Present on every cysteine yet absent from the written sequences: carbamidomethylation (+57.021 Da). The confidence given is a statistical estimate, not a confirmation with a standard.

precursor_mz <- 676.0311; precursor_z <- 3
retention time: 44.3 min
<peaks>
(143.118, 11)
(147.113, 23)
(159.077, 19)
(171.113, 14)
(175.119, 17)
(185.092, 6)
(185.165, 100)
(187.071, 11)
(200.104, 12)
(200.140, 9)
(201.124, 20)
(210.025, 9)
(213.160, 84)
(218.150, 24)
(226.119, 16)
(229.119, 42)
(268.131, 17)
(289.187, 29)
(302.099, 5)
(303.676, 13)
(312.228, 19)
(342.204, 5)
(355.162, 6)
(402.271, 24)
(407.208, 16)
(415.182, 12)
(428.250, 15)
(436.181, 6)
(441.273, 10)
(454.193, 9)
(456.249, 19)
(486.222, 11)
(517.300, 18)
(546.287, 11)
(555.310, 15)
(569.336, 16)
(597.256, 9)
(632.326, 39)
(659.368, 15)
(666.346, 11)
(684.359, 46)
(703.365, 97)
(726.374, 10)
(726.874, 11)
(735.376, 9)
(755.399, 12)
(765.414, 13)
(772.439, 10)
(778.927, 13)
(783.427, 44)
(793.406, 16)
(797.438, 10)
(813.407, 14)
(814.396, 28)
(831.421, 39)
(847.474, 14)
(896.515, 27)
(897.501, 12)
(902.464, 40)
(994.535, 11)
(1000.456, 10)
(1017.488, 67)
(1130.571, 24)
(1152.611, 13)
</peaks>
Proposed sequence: VIVEPSTGLLDAQADDLAAK
Estimated confidence: 99%
Molecular formula: C88H148N22O32 | Calculated mass: 2025.0630 Da | Matched intensity: 73% | Cleavages seen: 15 of 19 | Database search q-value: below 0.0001 | Measured neutral mass: 2025.071 Da
What each peak is:
<peaks>
(143.118, 11) <int GL-CO>
(147.113, 23) <y1>
(159.077, 19) <int TG>
(171.113, 14) <int GL>
(175.119, 17) <unknown>
(185.092, 6) <int PS>
(185.165, 100) <a2>
(187.071, 11) <int DA>
(200.104, 12) <int AQ>
(200.140, 9) <y2-H2O>
(201.124, 20) <y2-NH3>
(210.025, 9) <unknown>
(213.160, 84) <b2>
(218.150, 24) <y2>
(226.119, 16) <unknown>
(229.119, 42) <int VE>
(268.131, 17) <unknown>
(289.187, 29) <y3>
(302.099, 5) <int ADD>
(303.676, 13) <unknown>
(312.228, 19) <b3>
(342.204, 5) <int IVE>
(355.162, 6) <unknown>
(402.271, 24) <y4>
(407.208, 16) <y8-H2O^2+>
(415.182, 12) <int EPST>
(428.250, 15) <unknown>
(436.181, 6) <unknown>
(441.273, 10) <b4>
(454.193, 9) <unknown>
(456.249, 19) <int PSTGL>
(486.222, 11) <unknown>
(517.300, 18) <y5>
(546.287, 11) <unknown>
(555.310, 15) <unknown>
(569.336, 16) <unknown>
(597.256, 9) <unknown>
(632.326, 39) <y6>
(659.368, 15) <unknown>
(666.346, 11) <unknown>
(684.359, 46) <unknown>
(703.365, 97) <y7>
(726.374, 10) <unknown>
(726.874, 11) <unknown>
(735.376, 9) <unknown>
(755.399, 12) <unknown>
(765.414, 13) <b8-H2O>
(772.439, 10) <unknown>
(778.927, 13) <unknown>
(783.427, 44) <b8>
(793.406, 16) <y16^2+>
(797.438, 10) <unknown>
(813.407, 14) <y8-H2O>
(814.396, 28) <y8-NH3>
(831.421, 39) <y8>
(847.474, 14) <unknown>
(896.515, 27) <b9>
(897.501, 12) <unknown>
(902.464, 40) <y9>
(994.535, 11) <unknown>
(1000.456, 10) <y10-NH3>
(1017.488, 67) <y10>
(1130.571, 24) <y11>
(1152.611, 13) <unknown>
</peaks>

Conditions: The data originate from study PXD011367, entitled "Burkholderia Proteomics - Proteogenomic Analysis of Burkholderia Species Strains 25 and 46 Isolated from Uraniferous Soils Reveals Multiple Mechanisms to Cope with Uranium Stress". The biological source of the sample is Burkholderia sp. H5.7(2011). Conditions of this sample: strain: SRS-46; genome: SAMN08567954; material: cells; treatment: uranyl nitrate; dose: 1000 µM uranium; time: 1 day; medium: 4 M medium with 0.04% yeast extract. Enzymatic digestion was performed using trypsin. Instrument = Q Exactive.